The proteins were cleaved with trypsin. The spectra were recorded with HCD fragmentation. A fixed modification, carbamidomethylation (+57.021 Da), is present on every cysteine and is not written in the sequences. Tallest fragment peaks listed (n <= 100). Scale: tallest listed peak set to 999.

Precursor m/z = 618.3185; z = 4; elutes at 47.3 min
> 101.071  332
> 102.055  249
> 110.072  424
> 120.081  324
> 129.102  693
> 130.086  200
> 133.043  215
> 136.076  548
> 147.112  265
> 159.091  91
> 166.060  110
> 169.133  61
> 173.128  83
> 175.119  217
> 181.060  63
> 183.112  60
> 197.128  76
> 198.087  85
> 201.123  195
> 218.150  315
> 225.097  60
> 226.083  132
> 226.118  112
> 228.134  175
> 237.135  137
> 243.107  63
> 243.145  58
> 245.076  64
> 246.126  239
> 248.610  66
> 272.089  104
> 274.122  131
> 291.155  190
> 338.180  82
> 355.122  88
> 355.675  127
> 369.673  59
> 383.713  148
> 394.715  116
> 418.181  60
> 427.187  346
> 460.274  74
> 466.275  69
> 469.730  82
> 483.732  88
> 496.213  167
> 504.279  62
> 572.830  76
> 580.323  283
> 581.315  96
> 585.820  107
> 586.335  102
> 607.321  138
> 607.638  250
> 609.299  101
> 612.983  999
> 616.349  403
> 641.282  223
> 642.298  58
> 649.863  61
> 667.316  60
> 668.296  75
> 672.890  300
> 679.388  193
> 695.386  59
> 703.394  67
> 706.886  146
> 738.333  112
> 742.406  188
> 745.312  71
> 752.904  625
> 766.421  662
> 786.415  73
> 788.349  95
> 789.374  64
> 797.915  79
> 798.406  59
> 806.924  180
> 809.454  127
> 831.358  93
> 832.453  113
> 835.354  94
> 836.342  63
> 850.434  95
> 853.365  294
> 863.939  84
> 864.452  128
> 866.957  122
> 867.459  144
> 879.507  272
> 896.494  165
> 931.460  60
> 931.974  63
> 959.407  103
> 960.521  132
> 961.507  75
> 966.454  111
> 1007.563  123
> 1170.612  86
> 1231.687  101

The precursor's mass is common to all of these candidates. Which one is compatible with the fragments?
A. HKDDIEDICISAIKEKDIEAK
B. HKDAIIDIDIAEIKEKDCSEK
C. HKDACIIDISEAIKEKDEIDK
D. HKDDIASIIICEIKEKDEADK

Candidate A.

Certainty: confident
Interpreted peaks:
129.10: y1-H2O
752.90: y13++
110.07: imm. H
616.35: y11++
427.19: b7++
218.15: y2
672.89: y12++
853.37: b7
147.11: y1
102.06: imm. E
133.04: imm. C(cam)
130.09: y1-NH3
201.12: y2-NH3
496.21: b4
867.46: y15++ iso1
960.52: y8
809.45: y14++
866.96: y15++
738.33: b6
966.45: b8
1231.69: y11
609.30: b5
835.35: b7-H2O
483.73: b8++
572.83: y10++
460.27: y4
703.39: y6
248.61: b4++
836.34: b7-NH3
418.18: b7-H2O++
369.67: b6++